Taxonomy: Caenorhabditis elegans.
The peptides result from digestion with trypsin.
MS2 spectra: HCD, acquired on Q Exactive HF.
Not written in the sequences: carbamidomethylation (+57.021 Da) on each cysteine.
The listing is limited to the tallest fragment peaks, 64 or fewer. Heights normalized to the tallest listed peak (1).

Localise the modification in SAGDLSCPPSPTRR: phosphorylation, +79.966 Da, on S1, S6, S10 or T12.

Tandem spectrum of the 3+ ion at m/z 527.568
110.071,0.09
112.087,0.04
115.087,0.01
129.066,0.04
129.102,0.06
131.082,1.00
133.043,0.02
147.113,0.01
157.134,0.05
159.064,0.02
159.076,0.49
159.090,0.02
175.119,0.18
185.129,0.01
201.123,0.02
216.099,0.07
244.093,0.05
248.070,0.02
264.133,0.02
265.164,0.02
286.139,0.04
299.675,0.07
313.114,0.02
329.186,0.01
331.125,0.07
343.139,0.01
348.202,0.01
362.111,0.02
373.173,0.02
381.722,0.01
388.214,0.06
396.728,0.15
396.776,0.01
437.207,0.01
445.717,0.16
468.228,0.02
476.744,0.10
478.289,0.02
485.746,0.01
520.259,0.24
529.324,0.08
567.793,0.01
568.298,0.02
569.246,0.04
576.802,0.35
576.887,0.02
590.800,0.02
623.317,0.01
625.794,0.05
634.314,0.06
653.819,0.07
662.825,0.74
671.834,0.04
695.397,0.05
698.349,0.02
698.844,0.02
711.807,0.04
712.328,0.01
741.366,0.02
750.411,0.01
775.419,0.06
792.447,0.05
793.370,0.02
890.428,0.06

Judged by y4++ at 265.164 and y4 at 529.324, the fit is to S10 and not to T12. ion(s): y7++ at 445.717, y6 at 793.370 and y7 at 890.428 | fits: S10 | does not fit: S6. S10 fits b2 at 159.076, b4 at 331.125 and y7++ at 445.717; the alternative, S1, fails to. The modification is assigned to S10: SAGDLSCPPS(ph)PTRR.

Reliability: 0.99
What each peak is:
112.087: immonium R-NH3
129.066: internal AG
131.082: a2
133.043: immonium C(cam)
159.076: b2
175.119: y1
201.123: internal LS
216.099: b3
244.093: internal AGD
248.070: internal SC
265.164: y4++
286.139: internal GDL
299.675: y5-H3PO4++
313.114: b4-H2O
331.125: b4
348.202: y6-H3PO4++
362.111: internal PPS(ph)
373.173: internal GDLS
396.728: y7-H3PO4++
437.207: y7-NH3++
445.717: y7++
476.744: y8-H3PO4++
520.259: y9-H3PO4++
529.324: y4
569.246: y9++
576.802: y10-H3PO4++
625.794: y10++
634.314: y11-H3PO4++
662.825: y12-H3PO4++
695.397: y6-H3PO4
698.349: y13-H3PO4++
698.844: y13-H3PO4++ 13C
711.807: y12++
792.447: y7-H3PO4
793.370: y6
890.428: y7